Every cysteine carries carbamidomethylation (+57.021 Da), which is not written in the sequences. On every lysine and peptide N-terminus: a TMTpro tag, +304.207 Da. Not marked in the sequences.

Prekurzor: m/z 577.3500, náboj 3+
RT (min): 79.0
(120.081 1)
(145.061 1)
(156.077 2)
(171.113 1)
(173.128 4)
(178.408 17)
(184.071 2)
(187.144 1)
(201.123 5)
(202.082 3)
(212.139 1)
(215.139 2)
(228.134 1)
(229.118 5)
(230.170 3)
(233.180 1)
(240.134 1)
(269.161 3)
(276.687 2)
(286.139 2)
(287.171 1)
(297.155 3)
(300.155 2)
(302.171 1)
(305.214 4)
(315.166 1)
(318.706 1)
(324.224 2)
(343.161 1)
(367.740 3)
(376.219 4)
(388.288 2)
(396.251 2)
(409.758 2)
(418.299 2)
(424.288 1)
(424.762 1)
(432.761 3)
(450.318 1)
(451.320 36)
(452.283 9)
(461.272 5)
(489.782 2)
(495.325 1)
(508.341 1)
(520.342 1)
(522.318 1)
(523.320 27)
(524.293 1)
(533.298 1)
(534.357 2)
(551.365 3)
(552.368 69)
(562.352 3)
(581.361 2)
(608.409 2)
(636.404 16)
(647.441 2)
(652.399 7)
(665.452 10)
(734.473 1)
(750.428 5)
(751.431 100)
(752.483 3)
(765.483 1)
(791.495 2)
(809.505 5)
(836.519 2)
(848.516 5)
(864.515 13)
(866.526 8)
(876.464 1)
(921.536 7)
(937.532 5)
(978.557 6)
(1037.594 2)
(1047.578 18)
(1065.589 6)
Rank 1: FAIDIGGSLTK
ID confidence: 0.99
Next best: -
Elemental formula: C67[13C]14H134N14[15N]4O22
Calculated mass: 1729.0271 Da
Error: +0.6 ppm
Intensity explained: 82%
Backbone bonds with an ion: 10 of 10
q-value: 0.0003
From protein: 4'-phosphopantetheine phosphatase (PANK4, Q9NVE7)
Residues: 37-47
Order taken from the database: none
What each peak is:
ion	m/z
b4	751.431
y2	552.368
y1	451.320
b2	523.320
b8-18	1047.578
b3	636.404
b5	864.515
y3	665.452
b1	452.283
y6	866.526
b6	921.536
b8	1065.589
b7	978.557
internal-SL	201.123
internal-ID	229.118
y6-18	848.516
y5	809.505
cleaved tag	305.214
internal-SL-28	173.128
y4-18^2	367.740
y4	752.483
internal-GGS	202.082
y3-18	647.441
y2^2	276.687
internal-DIG	286.139
a8	1037.594
y5-18	791.495
y3-18^2	324.224
internal-LT	215.139
a3	608.409
y5-18^2	396.251
internal-GGS-18	184.071
y2-18	534.357
a5	836.519
internal-AID	300.155
internal-IGGS	315.166
y6-18^2	424.762
internal-IG	171.113
y4-18	734.473
internal-LT-28	187.144
internal-IGG	228.134
a1	424.288
internal-SLT	302.171
a2	495.325
immonium F	120.081
internal-DIGG	343.161
internal-GS	145.061

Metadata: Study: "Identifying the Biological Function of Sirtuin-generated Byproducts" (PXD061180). Sampled organism(s): Homo sapiens. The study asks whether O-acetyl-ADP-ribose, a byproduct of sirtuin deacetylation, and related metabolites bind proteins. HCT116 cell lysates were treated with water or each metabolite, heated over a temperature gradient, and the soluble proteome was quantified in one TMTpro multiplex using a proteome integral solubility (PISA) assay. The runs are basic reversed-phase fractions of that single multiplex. Experimental condition: strain: HCT116; material: cell lysate; extract: soluble fraction after 48-58 °C heat gradient; multiplexed treatments: water control, O-acetyl-ADP-ribose, ADP-ribose, nicotinamide, NAD, AMP (1 mM each). The enzyme used for digestion was trypsin. Spectra from Orbitrap Fusion Lumos, fragmentation method HCD.